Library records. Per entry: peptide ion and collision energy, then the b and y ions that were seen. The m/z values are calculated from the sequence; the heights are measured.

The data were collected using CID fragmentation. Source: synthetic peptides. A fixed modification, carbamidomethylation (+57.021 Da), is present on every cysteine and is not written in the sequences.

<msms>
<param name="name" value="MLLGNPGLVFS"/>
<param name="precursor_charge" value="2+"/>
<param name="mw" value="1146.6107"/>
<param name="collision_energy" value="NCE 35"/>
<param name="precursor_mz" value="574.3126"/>
<mz_array>245.132 253.118 352.187 358.216 415.237 465.271 522.292 529.280 619.345 683.354 733.388 790.409 796.439 895.507 1042.575</mz_array>
<intensity_array>3 30 14 5 3 12 100 74 75 2 3 9 22 74 9</intensity_array>
<assignment>"b2+" "y2+" "y3+" "b3+" "b4+" "y4+" "y5+" "b5+" "y6+" "b7+" "y7+" "y8+" "b8+" "b9+" "b10+"</assignment>
</msms>

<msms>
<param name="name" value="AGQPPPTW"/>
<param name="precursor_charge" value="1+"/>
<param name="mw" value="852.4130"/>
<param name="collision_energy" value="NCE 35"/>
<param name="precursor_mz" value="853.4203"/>
<mz_array>403.198 500.250 597.303 649.330 725.362</mz_array>
<intensity_array>4 6 100 4 1</intensity_array>
<assignment>"y3+" "y4+" "y5+" "b7+" "y6+"</assignment>
</msms>

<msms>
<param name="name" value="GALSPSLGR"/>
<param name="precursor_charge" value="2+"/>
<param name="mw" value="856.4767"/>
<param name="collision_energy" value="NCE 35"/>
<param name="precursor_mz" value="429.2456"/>
<mz_array>216.632 232.140 242.150 265.158 308.674 329.182 365.216 529.309 616.341 626.351 729.425</mz_array>
<intensity_array>1 2 15 11 6 54 42 100 53 2 8</intensity_array>
<assignment>"y4++" "y2+" "b3+" "y5++" "y6++" "b4+" "y7++" "y5+" "y6+" "b7+" "y7+"</assignment>
</msms>

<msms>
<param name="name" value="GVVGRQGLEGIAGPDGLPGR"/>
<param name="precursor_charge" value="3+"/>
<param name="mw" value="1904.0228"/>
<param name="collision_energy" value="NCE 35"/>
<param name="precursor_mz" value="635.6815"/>
<mz_array>329.193 356.193 384.704 420.222 442.277 448.751 469.288 476.764 499.299 505.275 533.804 569.322 597.833 614.326 626.338 703.873 711.378 732.384 767.452 768.400 788.926 796.929 825.440 839.437 874.974 896.495 953.516 1009.543 1066.600 1137.637 1138.585 1194.659</mz_array>
<intensity_array>30 24 19 14 4 1 2 5 8 4 29 100 79 7 4 6 48 9 3 72 47 1 3 28 1 4 4 2 8 9 6 9</intensity_array>
<assignment>"y3+" "y7++" "y8++" "y9++" "y4+" "b9++" "b5+" "y10++" "y5+" "y11++" "b11++" "b12++" "b13++" "y6+" "y13++" "b15++" "y7+" "b16++" "b8+" "y8+" "b17++" "y16++" "y17++" "y9+" "y18++" "b9+" "b10+" "y11+" "b11+" "b12+" "y12+" "b13+"</assignment>
</msms>

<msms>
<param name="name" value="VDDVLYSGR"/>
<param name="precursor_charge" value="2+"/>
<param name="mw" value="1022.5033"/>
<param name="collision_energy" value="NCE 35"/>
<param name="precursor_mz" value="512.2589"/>
<mz_array>215.103 232.140 319.172 330.130 405.211 429.198 462.725 482.236 542.282 595.320 694.388 705.345 792.377 809.415 924.442</mz_array>
<intensity_array>9 6 28 26 1 33 2 93 39 100 13 15 4 31 5</intensity_array>
<assignment>"b2+" "y2+" "y3+" "b3+" "y7++" "b4+" "y8++" "y4+" "b5+" "y5+" "y6+" "b6+" "b7+" "y7+" "y8+"</assignment>
</msms>

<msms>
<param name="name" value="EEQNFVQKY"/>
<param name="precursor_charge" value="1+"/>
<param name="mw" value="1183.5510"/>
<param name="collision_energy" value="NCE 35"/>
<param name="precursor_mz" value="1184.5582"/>
<mz_array>387.151 438.235 501.194 537.303 648.262 684.372 747.331 798.414 875.389 926.473 1003.484 1055.516</mz_array>
<intensity_array>11 26 29 45 63 68 100 32 58 45 26 26</intensity_array>
<assignment>"b3+" "y3+" "b4+" "y4+" "b5+" "y5+" "b6+" "y6+" "b7+" "y7+" "b8+" "y8+"</assignment>
</msms>